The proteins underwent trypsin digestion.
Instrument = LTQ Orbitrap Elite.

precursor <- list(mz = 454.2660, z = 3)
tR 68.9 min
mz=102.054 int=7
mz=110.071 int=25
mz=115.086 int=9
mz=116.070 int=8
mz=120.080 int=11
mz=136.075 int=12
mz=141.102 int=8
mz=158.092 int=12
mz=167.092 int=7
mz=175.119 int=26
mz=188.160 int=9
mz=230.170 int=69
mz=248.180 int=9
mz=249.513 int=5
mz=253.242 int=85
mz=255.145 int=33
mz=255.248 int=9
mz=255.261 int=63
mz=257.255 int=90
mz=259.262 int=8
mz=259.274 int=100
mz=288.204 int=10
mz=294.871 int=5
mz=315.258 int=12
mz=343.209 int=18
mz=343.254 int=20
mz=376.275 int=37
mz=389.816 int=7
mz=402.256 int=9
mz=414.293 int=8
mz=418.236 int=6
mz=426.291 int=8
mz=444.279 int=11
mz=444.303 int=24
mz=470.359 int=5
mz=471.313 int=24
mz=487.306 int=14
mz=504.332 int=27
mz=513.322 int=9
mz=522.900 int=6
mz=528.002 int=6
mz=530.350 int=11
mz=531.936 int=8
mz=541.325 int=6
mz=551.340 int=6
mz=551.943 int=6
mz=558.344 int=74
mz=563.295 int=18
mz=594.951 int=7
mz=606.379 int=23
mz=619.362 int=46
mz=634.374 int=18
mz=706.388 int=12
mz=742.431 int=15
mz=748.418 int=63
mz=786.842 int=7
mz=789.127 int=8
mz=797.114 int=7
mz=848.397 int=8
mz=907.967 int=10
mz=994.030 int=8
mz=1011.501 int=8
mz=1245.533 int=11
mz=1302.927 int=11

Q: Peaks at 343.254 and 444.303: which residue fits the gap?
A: For a gap of 101.049, the match is threonine (T), with residue mass 101.048.

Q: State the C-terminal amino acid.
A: Lysine (K).

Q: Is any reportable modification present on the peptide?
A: Yes, report a TMT 6/10/11-plex tag on the N-terminus and a TMT 6/10/11-plex tag on K8.

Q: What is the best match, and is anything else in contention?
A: (tmt)-LTNPSDQK(tmt) (prob. 99%)

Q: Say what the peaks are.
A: 376.275 = y1, 504.332 = y2, 619.362 = y3, 706.388 = y4, 343.254 = b1, 444.303 = b2, 558.344 = b3, 742.431 = b5, 487.306 = y2-NH3, 426.291 = b2-H2O, 541.325 = b3-NH3, 315.258 = a1, 530.350 = a3, 230.170 = tag ion

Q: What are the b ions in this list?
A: b1, b2, b3 and b5.